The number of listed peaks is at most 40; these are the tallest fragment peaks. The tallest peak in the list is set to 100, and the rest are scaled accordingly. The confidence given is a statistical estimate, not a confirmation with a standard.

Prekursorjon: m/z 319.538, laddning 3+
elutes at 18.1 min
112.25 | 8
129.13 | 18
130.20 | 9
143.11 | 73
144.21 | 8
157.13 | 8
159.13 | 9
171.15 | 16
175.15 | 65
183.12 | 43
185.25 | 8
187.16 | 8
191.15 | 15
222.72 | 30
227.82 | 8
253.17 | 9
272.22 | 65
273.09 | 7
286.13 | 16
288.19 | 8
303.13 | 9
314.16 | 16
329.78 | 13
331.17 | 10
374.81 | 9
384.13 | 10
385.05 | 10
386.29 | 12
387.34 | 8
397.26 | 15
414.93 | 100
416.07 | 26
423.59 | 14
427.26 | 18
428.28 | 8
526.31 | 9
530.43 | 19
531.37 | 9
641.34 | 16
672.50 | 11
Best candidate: KGLDVLRR
Posterior probability: 99%
Elemental formula: C41H77N15O11
Theoretical neutral mass: 955.5927 Da
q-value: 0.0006
Observed mass: 955.592 Da
Fragment annotation:
- y1-H2O, 157.13
- y1, 175.15
- y3++, 222.72
- y4++, 272.22
- y5++, 329.78
- y2, 331.17
- y6++, 386.29
- y7++, 414.93
- y3-NH3, 427.26

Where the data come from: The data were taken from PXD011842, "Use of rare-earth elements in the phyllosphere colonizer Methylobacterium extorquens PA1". The sample was obtained from Methylorubrum extorquens PA1. Sample details: strain: PA1; material: bacterial cells; setting: in planta (Arabidopsis thaliana phyllosphere). Digestion was done with trypsin. Acquired on Orbitrap Fusion with HCD. Low-resolution MS/MS; allow 0.5 m/z on fragment masses.